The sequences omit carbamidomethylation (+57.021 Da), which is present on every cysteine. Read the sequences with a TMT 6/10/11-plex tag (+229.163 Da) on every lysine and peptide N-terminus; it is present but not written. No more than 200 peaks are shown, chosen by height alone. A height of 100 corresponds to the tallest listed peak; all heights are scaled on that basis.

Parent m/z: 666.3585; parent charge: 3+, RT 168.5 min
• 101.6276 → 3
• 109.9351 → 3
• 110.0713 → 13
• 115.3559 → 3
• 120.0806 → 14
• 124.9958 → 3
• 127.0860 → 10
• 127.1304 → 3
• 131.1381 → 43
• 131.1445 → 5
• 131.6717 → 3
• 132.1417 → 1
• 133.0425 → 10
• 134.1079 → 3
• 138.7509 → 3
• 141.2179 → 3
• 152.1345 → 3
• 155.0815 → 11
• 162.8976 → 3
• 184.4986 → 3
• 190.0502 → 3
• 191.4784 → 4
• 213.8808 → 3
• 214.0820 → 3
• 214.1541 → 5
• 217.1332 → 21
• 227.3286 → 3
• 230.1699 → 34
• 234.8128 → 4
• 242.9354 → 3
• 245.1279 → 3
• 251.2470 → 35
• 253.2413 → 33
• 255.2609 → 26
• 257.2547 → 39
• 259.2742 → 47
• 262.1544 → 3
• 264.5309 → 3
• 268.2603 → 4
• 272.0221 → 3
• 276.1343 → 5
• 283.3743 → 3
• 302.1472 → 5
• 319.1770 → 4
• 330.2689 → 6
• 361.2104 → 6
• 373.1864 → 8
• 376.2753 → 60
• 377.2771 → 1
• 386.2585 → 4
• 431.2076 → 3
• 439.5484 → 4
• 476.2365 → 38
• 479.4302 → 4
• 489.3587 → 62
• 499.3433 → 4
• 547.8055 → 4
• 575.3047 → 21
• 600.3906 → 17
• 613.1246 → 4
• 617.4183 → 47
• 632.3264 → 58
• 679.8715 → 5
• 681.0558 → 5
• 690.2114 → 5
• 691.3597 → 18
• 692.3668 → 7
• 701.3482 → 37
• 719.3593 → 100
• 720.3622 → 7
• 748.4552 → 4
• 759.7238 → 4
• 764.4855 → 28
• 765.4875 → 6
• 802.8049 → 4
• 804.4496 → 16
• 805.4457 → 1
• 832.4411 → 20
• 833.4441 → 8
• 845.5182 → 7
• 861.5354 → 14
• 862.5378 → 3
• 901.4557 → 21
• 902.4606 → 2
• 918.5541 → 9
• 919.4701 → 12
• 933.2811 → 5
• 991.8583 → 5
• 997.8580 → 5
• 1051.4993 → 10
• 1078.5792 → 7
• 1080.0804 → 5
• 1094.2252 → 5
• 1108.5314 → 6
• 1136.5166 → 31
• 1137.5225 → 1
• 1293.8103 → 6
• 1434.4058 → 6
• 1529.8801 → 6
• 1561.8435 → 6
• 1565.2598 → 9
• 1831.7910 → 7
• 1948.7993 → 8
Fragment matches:
y_1 376.2753
y_2 489.3587
y_3 617.4183
y_4 764.4855
y_5 861.5354
y_6 918.5541
y_7 1078.5792
b_1 361.2104
b_2 476.2365
b_3 575.3047
b_4 632.3264
b_5 719.3593
b_6 832.4411
b_7 919.4701
b_9 1136.5166
y_3-NH3 600.3906
b_5-H2O 701.3482
b_7-H2O 901.4557
a_5 691.3597
a_6 804.4496
a_9 1108.5314
int(GP-CO) 127.0860
int(GP) 155.0815
int(PF-CO) 217.1332
int(PF) 245.1279
int(FQ) 276.1343
int(GPF) 302.1472
int(PFQ) 373.1864
imm F 120.0806
imm C(cam) 133.0425
tag ion 230.1699
tag reporter 127.1304
tag reporter 131.1381
tag reporter 131.1445
tag reporter+i 132.1417
y_1+i 377.2771
a_5+i 692.3668
b_5+i 720.3622
y_4+i 765.4875
a_6+i 805.4457
b_6+i 833.4441
y_5+i 862.5378
b_7-H2O+i 902.4606
b_9+i 1137.5225
Candidates, best first: {"MDVGSLSCGPFQIK": "firm"}
Molecular formula: C82[13C]8H147N19[15N]2O25S2
Monoisotopic mass: 1996.0527 Da
Error: +0.5 ppm
Cleavages seen: 13 of 13
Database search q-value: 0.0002
Precursor neutral mass: 1996.054 Da
Residues the ladder does not order: none

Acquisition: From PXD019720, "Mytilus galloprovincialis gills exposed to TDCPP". Material from Mytilus galloprovincialis was analysed. The sample: run type: fraction series; material: gills; mixed conditions: control, solvent control (acetone) and TDCPP 10 µg/L at 7 and 28 days; extract: high pH reversed-phase peptide fraction; fraction: fraction 7. The proteins were cleaved with trypsin. Data were collected on LTQ Orbitrap Elite.